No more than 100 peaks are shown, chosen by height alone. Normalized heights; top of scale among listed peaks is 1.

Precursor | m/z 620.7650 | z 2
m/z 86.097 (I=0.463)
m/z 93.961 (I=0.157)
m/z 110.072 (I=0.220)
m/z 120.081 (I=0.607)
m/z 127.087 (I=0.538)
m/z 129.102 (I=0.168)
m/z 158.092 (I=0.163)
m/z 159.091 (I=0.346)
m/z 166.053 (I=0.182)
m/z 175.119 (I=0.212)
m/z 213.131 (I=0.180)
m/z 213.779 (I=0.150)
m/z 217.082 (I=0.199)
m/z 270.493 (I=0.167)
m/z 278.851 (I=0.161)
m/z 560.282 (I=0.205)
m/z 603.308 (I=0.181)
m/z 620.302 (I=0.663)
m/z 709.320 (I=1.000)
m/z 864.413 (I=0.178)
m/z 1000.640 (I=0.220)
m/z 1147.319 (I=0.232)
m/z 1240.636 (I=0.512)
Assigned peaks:
  120.081 imm F
  158.092 y1-17
  159.091 imm W
  175.119 y1
  217.082 b2
  709.320 y7
Interpretation: TDEWGGSFEGR, highly likely
Mods: none; Monoisotopic mass: 1239.5156 Da; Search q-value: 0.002; Measured neutral mass: 1239.515 Da; Residues whose order the peaks leave open: T1-D2, E3-W4, G5-G10

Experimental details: Material from Pseudomonas aeruginosa BWHPSA046 was analysed. Experimental condition: strain: PAO1; material: total cell lysate; extract: streptavidin enrichment of desthiobiotin-clicked proteins. The proteins underwent trypsin digestion. The instrument used was Q Exactive Plus. Charge deconvolution was applied to those fragments whose charge was readable.